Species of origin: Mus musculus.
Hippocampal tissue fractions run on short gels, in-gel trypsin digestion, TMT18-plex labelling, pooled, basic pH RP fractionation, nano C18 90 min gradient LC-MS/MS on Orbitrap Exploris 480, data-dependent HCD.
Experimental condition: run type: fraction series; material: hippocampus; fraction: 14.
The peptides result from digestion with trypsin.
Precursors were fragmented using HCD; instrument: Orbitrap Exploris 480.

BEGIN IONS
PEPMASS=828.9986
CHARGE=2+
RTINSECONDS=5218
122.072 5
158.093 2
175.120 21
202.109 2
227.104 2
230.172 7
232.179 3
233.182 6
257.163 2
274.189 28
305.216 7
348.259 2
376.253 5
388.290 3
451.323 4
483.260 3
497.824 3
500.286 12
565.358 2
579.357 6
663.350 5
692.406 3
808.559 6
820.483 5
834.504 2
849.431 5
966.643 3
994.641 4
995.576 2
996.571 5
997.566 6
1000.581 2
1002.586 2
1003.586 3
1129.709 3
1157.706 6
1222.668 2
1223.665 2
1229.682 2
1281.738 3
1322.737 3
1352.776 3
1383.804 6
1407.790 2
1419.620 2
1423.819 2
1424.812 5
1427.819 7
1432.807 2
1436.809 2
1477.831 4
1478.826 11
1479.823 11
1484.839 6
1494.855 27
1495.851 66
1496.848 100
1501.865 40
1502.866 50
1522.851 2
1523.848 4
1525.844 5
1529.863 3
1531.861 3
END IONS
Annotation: 175.120 y1, 274.189 y2, 500.286 y4, 663.350 y5, 849.431 y6, 1281.738 y7, 376.253 b1, 808.559 b2, 994.641 b3, 1157.706 b4, 579.357 b4(2+), 1383.804 b6, 692.406 b6(2+), 158.093 y1-NH3, 257.163 y2-NH3, 483.260 y4-NH3, 348.259 a1, 966.643 a3, 1129.709 a4, 820.483 p-NH3(2+), 305.216 cleaved tag
Best hit: [+304.2071]-AK[+304.2071]WYPEVR (prob. 0.99)
Error: +11.0 ppm | Bond coverage: 6 of 7 | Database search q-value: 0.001 | Residues whose order the peaks leave open: P5-E6